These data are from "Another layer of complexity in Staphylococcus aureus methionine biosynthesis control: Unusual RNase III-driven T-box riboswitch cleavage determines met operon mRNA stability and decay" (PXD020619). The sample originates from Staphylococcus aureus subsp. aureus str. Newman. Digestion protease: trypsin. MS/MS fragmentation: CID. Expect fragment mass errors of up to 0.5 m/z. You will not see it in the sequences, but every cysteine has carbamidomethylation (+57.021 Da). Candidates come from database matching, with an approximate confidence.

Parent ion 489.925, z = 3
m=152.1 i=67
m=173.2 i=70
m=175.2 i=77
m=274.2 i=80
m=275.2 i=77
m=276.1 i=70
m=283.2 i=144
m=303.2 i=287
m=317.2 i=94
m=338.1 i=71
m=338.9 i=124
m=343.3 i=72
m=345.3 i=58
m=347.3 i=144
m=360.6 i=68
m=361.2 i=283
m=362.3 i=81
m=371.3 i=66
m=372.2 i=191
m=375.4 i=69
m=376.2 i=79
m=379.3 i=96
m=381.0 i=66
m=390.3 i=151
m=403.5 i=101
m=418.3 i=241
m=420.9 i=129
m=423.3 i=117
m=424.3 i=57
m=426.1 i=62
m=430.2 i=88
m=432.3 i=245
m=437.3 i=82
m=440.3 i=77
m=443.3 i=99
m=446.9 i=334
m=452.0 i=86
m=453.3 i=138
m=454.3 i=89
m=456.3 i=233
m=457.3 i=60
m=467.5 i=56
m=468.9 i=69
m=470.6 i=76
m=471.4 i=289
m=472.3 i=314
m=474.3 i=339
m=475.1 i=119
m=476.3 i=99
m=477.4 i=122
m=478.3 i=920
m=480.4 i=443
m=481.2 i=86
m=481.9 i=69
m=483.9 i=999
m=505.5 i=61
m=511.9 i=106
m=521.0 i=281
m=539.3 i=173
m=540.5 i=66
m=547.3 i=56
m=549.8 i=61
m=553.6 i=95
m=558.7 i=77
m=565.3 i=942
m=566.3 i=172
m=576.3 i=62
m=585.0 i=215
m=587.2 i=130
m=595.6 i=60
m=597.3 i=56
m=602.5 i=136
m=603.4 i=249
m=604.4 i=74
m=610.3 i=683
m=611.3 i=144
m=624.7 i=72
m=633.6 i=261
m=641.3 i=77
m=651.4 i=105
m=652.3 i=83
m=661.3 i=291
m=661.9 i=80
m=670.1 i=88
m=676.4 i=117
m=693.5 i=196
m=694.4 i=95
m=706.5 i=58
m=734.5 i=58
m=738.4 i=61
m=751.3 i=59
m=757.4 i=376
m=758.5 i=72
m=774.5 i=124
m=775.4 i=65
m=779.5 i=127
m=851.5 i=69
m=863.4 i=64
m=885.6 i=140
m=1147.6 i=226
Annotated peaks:
mz,ion
303.2,y2 +RK
418.3,y3 +D
565.3,y4 +F
693.5,y5 +Q
347.3,y5^2
420.9,y6^2 +F
456.3,y7^2 +A
521.0,y8^2 +E
585.0,y9^2 +K
641.3,y10^2 +I
670.1,y11^2 +G
547.3,y4-H2O
676.4,y5-NH3
539.3,b5-H2O
757.4,b7-H2O
379.3,b7-H2O^2
443.3,b8-H2O^2
1147.6,b10-H2O
483.9,precursor-H2O^3
540.5,b5-H2O M+1
566.3,y4 M+1
694.4,y5 M+1
758.5,b7-H2O M+1
Plausible peptides: {"EGIKEAFQFDRK": "99%"}
Mods: none
Monoisotopic mass: 1466.7518 Da
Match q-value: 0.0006
Source protein: D-alanine--D-alanine ligase (ddl, A6QIS7)
Protein positions: 198-209
Species: Staphylococcus aureus
Neutral mass: 1466.753 Da